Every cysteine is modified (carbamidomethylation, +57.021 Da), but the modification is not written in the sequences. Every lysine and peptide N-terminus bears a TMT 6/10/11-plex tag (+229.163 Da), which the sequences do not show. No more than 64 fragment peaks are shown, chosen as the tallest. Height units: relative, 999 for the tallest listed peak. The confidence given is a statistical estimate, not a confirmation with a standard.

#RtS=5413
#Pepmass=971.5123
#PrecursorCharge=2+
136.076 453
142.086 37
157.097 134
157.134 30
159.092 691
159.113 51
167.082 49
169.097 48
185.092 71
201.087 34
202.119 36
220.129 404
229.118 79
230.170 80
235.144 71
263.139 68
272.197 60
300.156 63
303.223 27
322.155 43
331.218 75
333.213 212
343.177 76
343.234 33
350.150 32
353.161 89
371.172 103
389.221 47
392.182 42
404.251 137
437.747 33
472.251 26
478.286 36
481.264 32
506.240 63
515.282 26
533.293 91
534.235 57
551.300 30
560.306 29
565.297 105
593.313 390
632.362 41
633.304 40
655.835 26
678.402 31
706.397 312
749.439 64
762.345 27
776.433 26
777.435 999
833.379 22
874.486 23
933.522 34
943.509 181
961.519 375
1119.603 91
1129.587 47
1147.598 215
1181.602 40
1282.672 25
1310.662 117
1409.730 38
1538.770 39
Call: TDSVHLSQQAIEAARS (80%)
Peak identities: 1310.662: y12, 230.170: cleaved tag, 331.218: b1, 1538.770: b12, 1409.730: b11, 303.223: a1, 655.835: y12^2

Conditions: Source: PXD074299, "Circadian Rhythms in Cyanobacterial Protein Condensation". The biological material was derived from Synechococcus elongatus PCC 7942 = FACHB-805. Sample details: strain: PCC 7942; time: dawn; extract: insoluble pellet fraction. The protein sample was treated with trypsin for digestion. Which instrument and fragmentation? Orbitrap Fusion Lumos and HCD.